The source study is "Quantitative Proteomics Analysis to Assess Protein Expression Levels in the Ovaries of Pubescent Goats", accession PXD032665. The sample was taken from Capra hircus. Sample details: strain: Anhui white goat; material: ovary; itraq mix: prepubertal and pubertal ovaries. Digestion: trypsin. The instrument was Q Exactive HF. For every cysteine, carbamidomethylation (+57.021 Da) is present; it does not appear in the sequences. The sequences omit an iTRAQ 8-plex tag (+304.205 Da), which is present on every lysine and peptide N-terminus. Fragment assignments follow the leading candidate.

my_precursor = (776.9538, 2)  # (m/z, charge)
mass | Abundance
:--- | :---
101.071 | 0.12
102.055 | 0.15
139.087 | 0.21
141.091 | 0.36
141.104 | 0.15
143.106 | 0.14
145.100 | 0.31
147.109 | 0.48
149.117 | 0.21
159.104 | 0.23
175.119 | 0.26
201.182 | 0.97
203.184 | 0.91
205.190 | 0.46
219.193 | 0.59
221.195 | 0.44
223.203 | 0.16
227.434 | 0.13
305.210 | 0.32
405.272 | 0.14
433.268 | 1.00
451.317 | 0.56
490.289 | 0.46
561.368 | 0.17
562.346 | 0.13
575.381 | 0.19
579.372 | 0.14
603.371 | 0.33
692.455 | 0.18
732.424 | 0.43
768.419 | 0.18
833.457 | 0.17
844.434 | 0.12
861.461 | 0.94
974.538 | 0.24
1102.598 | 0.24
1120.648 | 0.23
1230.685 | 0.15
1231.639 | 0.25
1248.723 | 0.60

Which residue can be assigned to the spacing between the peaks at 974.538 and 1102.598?
A residue mass of 128.059, that of glutamine (Q), matches the observed gap of 128.060.

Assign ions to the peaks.
451.317 (y1), 579.372 (y2), 692.455 (y3), 1120.648 (y7), 433.268 (b1), 490.289 (b2), 603.371 (b3), 732.424 (b4), 861.461 (b5), 974.538 (b6), 1102.598 (b7), 562.346 (y2-NH3), 844.434 (b5-NH3), 405.272 (a1), 575.381 (a3), 833.457 (a5), 101.071 (immonium Q), 102.055 (immonium E), 305.210 (tag ion)

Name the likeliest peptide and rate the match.
QGLEELQK
Estimated confidence: very high

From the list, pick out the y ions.
y1, y2, y3 and y7.

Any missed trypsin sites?
No site was missed.

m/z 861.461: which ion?
Identity of m/z 861.461: b5 - the first 5 residues (QGLEE), charge 1+.

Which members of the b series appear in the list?
b1, b2, b3, b4, b5, b6 and b7.